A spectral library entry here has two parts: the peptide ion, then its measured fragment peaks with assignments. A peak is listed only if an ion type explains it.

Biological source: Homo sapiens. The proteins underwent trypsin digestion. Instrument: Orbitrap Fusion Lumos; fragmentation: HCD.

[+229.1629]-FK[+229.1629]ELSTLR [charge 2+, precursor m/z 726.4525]
120.081=50 <imm. F>, 175.118=612 <y1+>, 230.170=568 <cleaved tag>, 271.177=58 <y2-NH3+>, 377.237=70 <b1+>
488.820=96 <b4++>, 532.331=179 <b5++>, 573.851=86 <b6-H2O++>, 582.857=266 <b6++>, 589.366=215 <y5+>
630.390=96 <b7-H2O++>, 639.397=188 <b7++>, 717.447=320 <p-H2O++>, 717.941=1000 <p-NH3++>, 734.498=120 <b2+>
863.537=194 <b3+>, 1063.663=153 <b5+>, 1075.668=91 <y7+>, 1164.699=165 <b6+>
Assignment confidence: very strong, 99%

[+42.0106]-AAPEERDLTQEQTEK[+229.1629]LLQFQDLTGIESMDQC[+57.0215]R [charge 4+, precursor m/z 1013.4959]
120.080=546 <imm. F>, 175.119=294 <y1+>, 230.170=690 <cleaved tag>, 391.162=224 <internal-FQD>, 463.208=590 <y3+>
578.233=312 <y4+>, 709.282=206 <y5+>, 796.308=885 <y6+>, 811.362=193 <b7+>, 925.351=989 <y7+>
999.507=730 <b15++>, 1025.498=336 <b9+>, 1038.439=322 <y8+>, 1056.044=730 <b16++>, 1095.461=1000 <y9+>
1112.587=911 <b17++>, 1176.615=963 <b18++>, 1196.506=601 <y10+>, 1371.681=615 <b21++>
Assignment confidence: very strong, 99%

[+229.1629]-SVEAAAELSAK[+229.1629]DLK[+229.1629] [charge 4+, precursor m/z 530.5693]
173.091=32 <internal-EA-CO>, 201.087=75 <internal-EA>, 201.122=27 <internal-LS>, 230.170=205 <cleaved tag>, 317.202=45 <b1+>
376.276=264 <y1+>, 388.276=25 <a2+>, 416.271=76 <b2+>, 473.289=29 <internal-K[+229.1629]D>, 481.326=196 <y4++>
489.360=213 <y2+>, 516.337=71 <internal-SAK[+229.1629]>, 516.845=312 <y5++>, 544.326=50 <internal-AK[+229.1629]D>, 545.314=312 <b3+>
551.354=32 <y6-H2O++>, 560.361=1000 <y6++>, 588.357=53 <a4+>, 604.388=141 <y3+>, 607.898=39 <y7-H2O++>
616.352=668 <b4+>, 616.904=443 <y7++>, 631.362=89 <internal-SAK[+229.1629]D>, 659.391=51 <a5+>, 672.421=90 <y8-H2O++>
681.425=223 <y8++>, 687.389=618 <b5+>, 716.943=173 <y9++>, 758.426=350 <b6+>, 859.477=38 <a7+>
887.468=398 <b7+>
Assignment confidence: very strong, 99%

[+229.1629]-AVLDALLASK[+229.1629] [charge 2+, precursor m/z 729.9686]
230.169=1000 <cleaved tag>, 273.212=107 <a1+>, 301.207=204 <b1+>, 372.280=65 <a2+>, 376.275=450 <y1+>
400.276=256 <b2+>, 463.307=243 <y2+>, 513.362=108 <b3+>, 534.344=218 <y3+>, 628.386=481 <b4+>
647.431=105 <y4+>, 699.420=238 <b5+>, 760.509=144 <y5+>, 812.509=314 <b6+>, 831.548=252 <y6+>
925.590=182 <b7+>, 946.577=201 <y7+>, 996.631=120 <b8+>, 1059.661=177 <y8+>, 1158.720=88 <y9+>
Assignment confidence: very strong, 99%

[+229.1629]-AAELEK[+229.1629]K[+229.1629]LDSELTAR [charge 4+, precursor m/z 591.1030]
158.092=82 <y1-NH3+>, 175.119=440 <y1+>, 230.170=565 <cleaved tag>, 246.156=80 <y2+>, 301.207=74 <b1+>
501.284=112 <b3+>, 540.335=120 <y10+++>, 562.686=1000 <b9+++>, 586.609=75 <p-H2O++++>, 586.854=177 <p-NH3++++>
587.107=98 <p-NH3++++ iso1>, 621.044=166 <y12+++>, 634.712=345 <b11+++>, 672.399=176 <b12+++>, 676.363=498 <y6+>
706.088=154 <b13+++>, 706.420=290 <b13+++ iso1>, 725.398=132 <b5-H2O+>, 729.764=234 <b14+++>, 791.388=77 <y7+>
904.468=78 <y8+>
Assignment confidence: very strong, 99%